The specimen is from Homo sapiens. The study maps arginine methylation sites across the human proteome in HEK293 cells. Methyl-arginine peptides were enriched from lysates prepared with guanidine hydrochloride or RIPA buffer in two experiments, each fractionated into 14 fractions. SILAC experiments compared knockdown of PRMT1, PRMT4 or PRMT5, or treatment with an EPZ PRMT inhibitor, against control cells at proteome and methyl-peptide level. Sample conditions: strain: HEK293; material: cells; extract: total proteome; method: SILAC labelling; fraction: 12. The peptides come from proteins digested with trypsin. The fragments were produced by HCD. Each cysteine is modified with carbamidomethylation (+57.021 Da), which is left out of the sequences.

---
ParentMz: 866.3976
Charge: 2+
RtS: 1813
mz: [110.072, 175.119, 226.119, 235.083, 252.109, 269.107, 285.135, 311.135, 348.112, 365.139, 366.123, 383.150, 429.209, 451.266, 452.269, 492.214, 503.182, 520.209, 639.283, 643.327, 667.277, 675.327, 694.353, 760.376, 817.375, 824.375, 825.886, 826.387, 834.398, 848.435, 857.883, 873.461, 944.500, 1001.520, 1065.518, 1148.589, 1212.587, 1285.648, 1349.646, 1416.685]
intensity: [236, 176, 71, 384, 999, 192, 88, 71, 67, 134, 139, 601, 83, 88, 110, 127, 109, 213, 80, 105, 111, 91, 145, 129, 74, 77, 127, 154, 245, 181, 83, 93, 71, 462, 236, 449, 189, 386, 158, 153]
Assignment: NHMHFGAITCAM(+15.99)GIR - probable, 90%
Modifications: oxidation on M12
Formula: C72H114N24O20S3
Theoretical neutral mass: 1730.7803 Da
Protein match: FACT complex subunit SPT16 (SUPT16H, Q9Y5B9)
Location: 264-278
Neutral mass: 1730.781 Da
Peak labels: 110.072 imm(H); 175.119 y1; 235.083 b2-NH3; 252.109 b2; 269.107 int HM; 285.135 int HF; 365.139 b3-H2O; 366.123 b3-NH3; 383.150 b3; 492.214 a4; 503.182 b4-NH3; 520.209 b4; 639.283 a5; 643.327 y12-CH4SO^2+; 667.277 b5; 675.327 y12^2+; 760.376 y7-CH4SO; 824.375 y7; 834.398 precursor-CH4SO^2+; 857.883 precursor-NH3^2+; 873.461 y8-CH4SO; 944.500 y9-CH4SO; 1001.520 y10-CH4SO; 1065.518 y10; 1148.589 y11-CH4SO; 1212.587 y11; 1285.648 y12-CH4SO; 1349.646 y12; 1416.685 y13-CH4SO